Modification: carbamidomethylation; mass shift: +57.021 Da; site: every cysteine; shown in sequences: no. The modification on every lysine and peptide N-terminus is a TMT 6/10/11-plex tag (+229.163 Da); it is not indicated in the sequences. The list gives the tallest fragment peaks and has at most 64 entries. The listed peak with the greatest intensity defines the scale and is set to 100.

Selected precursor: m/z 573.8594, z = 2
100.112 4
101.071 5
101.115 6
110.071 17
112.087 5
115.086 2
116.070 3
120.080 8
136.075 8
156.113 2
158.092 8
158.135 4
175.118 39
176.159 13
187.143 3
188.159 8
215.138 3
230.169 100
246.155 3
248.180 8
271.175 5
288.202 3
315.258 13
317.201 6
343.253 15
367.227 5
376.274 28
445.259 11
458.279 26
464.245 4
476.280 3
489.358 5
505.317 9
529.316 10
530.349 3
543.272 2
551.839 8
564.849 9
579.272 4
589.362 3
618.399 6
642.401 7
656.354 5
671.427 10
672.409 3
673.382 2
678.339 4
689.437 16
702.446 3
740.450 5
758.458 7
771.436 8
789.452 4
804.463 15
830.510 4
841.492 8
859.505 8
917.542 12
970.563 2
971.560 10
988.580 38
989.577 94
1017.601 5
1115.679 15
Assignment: SQLLSTIR
Confidence in the match: good
Other possibilities: nothing close
Modified residues: only the fixed ones; Calculated monoisotopic mass: 1145.6971 Da; Precursor error: +6.2 ppm; Intensity explained: 34%; Bond coverage: 7 of 7; Taxon: Nematostella vectensis; Residues whose order the peaks leave open: none
Peaks accounted for:
101.071  immonium Q
112.087  immonium R-NH3
158.092  y1-NH3
175.118  y1
230.169  intact tag
271.175  y2-NH3
288.202  y2
317.201  b1
445.259  b2
476.280  y4
530.349  a3
564.849  p-H2O 2+
589.362  y5
671.427  b4
702.446  y6
740.450  b5-H2O
758.458  b5
830.510  y7
841.492  b6-H2O
859.505  b6

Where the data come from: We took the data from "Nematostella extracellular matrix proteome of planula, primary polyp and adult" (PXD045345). Taxon: Nematostella vectensis. The study defines the extracellular matrix proteome (matrisome) of the sea anemone Nematostella vectensis and how it changes across life stages. Decellularized mesoglea from planula larvae (3 dpf), primary polyps (10 dpf) and adults was analysed in biological triplicates by TMT9plex quantitative proteomics with high pH fractionation. Sample conditions: material: decellularized mesoglea (extracellular matrix). Proteolytic enzyme: trypsin. MS instrument: Q Exactive.